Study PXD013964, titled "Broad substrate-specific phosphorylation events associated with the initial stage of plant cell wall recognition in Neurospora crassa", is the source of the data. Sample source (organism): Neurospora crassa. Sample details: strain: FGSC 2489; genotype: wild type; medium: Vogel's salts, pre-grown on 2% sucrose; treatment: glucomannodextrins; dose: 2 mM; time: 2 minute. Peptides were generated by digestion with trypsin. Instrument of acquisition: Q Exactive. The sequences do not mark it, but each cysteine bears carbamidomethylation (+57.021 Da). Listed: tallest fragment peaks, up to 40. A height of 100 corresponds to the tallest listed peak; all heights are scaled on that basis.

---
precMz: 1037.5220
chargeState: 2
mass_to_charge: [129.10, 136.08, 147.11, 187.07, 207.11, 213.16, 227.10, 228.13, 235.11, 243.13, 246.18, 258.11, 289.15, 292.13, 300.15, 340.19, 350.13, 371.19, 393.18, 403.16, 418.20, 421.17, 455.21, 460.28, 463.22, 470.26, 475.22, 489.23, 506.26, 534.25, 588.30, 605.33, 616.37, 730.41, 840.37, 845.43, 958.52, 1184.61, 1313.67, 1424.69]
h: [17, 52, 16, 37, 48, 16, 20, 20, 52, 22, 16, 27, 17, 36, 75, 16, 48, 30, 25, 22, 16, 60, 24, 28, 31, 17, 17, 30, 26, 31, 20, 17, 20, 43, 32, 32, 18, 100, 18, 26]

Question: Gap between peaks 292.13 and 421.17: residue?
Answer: A residue mass of 129.04, that of glutamate (E), matches the observed gap of 129.04.

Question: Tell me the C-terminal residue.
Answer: Lysine, written K.

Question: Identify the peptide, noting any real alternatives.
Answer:
1) AYGELVQEPEIDNGVDVVK (confidence 99%)

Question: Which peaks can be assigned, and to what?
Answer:
| m/z | ion |
|---|---|
| 129.10 | y1-H2O |
| 136.08 | immonium Y |
| 147.11 | y1 |
| 187.07 | int(GE) |
| 207.11 | a2 |
| 213.16 | int(LV) |
| 227.10 | int(EP) |
| 228.13 | int(VQ) |
| 235.11 | b2 |
| 243.13 | int(EL) |
| 246.18 | y2 |
| 258.11 | int(QE) |
| 292.13 | b3 |
| 300.15 | int(GEL) |
| 340.19 | int(PEI) |
| 350.13 | int(YGE) |
| 371.19 | int(GVDV) |
| 393.18 | a4 |
| 403.16 | b4-H2O |
| 421.17 | b4 |
| 455.21 | int(PEID) |
| 460.28 | y4 |
| 463.22 | int(YGEL) |
| 470.26 | int(ELVQ) |
| 506.26 | a5 |
| 534.25 | b5 |
| 616.37 | y6 |
| 730.41 | y7 |
| 845.43 | y8 |
| 958.52 | y9 |
| 1184.61 | y11 |
| 1313.67 | y12 |
| 1424.69 | y13-NH3 |

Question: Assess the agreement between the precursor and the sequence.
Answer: The calculated value is m/z 1037.5206, and the resulting error is +1.4 ppm.

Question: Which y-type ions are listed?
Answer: y1, y2, y4, y6, y7, y8, y9, y11 and y12.

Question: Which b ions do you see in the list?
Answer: b2, b3, b4 and b5.

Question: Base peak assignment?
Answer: m/z 1184.61 corresponds to y11, i.e. the last 11 residues (PEIDNGVDVVK), charge 1+.